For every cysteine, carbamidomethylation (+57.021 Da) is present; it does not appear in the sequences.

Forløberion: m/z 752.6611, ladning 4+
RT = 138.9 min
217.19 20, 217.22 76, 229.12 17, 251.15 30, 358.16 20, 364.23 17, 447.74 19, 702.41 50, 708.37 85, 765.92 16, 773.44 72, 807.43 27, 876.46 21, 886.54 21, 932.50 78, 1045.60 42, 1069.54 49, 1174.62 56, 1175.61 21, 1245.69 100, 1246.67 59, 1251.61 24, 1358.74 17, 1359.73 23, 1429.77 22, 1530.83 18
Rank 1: LHLSEQVSLEDILTALAELSVEENVKK
P(correct): 99%
Molecular formula: C132H223N33O46 | Theoretical neutral mass: 3006.6125 Da | Matched intensity: 59% | Cleavages seen: 13 of 26 | Source protein: ATP-dependent helicase/nuclease subunit A (addA, Q8DT76) | Position in protein: 1067-1093 | Organism: Streptococcus mutans | Residues the ladder does not order: L1-H2, S4-Q6, L9-D11, S20-K27
Fragment ions:
| m/z | ion |
|---|---|
| 229.12 | int(DI) |
| 251.15 | b2 |
| 364.23 | b3 |
| 447.74 | b8(2+) |
| 708.37 | b6 |
| 765.92 | y14(2+) |
| 807.43 | b7 |
| 876.46 | b8-18 |
| 932.50 | y8 |
| 1045.60 | y9 |
| 1174.62 | y10 |
| 1245.69 | y11 |
| 1251.61 | b11 |
| 1358.74 | y12 |
| 1429.77 | y13 |
| 1530.83 | y14 |

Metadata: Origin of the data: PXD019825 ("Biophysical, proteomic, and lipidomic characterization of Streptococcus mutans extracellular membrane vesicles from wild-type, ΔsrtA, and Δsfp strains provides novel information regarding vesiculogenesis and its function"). Derived from Streptococcus mutans serotype C. The sample: material: cytoplasmic membrane; medium: Terleckyj defined medium; genotype: srtA deletion. The digest was prepared with trypsin. The mass spectrometer was Q Exactive HF.